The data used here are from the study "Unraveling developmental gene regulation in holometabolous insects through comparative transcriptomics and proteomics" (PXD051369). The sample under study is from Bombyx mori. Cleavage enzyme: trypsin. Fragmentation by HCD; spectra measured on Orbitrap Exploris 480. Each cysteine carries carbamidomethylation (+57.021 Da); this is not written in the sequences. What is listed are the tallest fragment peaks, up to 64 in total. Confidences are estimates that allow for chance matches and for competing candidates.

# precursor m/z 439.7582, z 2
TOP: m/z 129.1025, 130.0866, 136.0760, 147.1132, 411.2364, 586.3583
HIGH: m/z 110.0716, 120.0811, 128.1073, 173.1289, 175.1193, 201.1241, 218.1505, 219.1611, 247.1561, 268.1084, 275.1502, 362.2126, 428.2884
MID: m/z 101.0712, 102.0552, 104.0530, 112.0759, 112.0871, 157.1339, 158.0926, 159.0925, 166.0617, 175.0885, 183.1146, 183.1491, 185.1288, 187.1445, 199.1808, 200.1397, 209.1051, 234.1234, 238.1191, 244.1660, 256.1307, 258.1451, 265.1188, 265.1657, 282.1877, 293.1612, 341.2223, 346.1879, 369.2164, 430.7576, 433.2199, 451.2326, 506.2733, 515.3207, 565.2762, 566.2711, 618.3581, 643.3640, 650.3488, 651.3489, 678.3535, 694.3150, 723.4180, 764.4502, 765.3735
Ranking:
1. [Acetyl]-IHASPIAK (high)
Theoretical neutral mass: 877.5022 Da
Explained intensity: 49%
Bond coverage: 6 of 7
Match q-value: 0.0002
Organism: Bombyx mori
Order not fixed by the main ion series: P5-I6
Ion assignments:
110.07 immonium H
128.11 a1
129.10 y1-H2O
130.09 y1-NH3
147.11 y1
200.14 y2-H2O
201.12 y2-NH3
218.15 y2
238.12 int ASP-H2O
256.13 int ASP
265.17 a2
275.15 b2-H2O
293.16 b2
346.19 b3-H2O
362.21 y7^2
369.22 int ASPI
428.29 y4
430.76 prec-H2O^2
433.22 b4-H2O
451.23 b4
515.32 y5
586.36 y6
643.36 b6-H2O
723.42 y7